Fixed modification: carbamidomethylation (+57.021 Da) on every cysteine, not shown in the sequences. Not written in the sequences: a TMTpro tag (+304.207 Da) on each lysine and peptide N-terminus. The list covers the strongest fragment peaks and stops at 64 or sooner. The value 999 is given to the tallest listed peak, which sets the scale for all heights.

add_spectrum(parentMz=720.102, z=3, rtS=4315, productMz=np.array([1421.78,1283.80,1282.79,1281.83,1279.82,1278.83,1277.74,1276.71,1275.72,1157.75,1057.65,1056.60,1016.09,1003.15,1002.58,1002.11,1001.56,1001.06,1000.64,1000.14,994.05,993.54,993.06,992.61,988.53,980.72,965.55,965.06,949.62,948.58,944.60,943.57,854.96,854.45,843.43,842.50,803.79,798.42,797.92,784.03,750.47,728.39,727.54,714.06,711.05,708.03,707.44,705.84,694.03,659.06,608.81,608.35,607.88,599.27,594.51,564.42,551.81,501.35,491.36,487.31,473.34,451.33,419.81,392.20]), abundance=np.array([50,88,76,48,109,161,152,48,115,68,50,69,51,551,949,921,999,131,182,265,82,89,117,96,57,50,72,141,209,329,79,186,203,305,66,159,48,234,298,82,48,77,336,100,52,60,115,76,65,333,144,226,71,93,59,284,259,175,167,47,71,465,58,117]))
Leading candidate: KTYTLTDYLK - 0.99
Elemental formula: C82[13C]21H167N15[15N]6O27
Calculated monoisotopic mass: 2157.2867 Da
Explained intensity: 41%
Bonds covered: 9 of 9
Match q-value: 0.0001
Protein: Dipeptidyl peptidase 4 (DPP4, P27487)
Residues: 41-50
Protein's organism: Homo sapiens
Precursor neutral mass: 2157.284 Da
Residues the ladder does not order: none
Annotation: 1001.56 b3, 451.33 y1, 727.54 y3, 659.06 b6²⁺, 854.45 b9²⁺, 797.92 b8²⁺, 564.42 y2, 551.81 b4²⁺, 608.35 b5²⁺, 943.57 y5, 501.35 b3²⁺, 842.50 y4, 707.44 b7-H2O²⁺, 944.60 y5+i, 728.39 y3+i, 1056.60 y6, 1157.75 y7, 843.43 y4+i, 419.81 b2²⁺, 1421.78 y9, 1057.65 y6+i

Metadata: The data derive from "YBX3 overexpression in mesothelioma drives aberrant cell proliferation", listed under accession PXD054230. Taxon: Homo sapiens. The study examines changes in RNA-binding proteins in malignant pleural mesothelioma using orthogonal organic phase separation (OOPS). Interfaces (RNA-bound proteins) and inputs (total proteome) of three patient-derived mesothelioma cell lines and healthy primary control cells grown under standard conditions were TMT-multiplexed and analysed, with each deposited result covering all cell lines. Sample conditions: material: cultured cells; mixed conditions: mesothelioma patient-derived cell lines 7T, 8T, 13T and healthy primary control cells. The proteins were cleaved with trypsin. The peptide ions were fragmented by CID; the mass spectrometer was Orbitrap Fusion Lumos. Fragment m/z values are accurate only to about 0.5.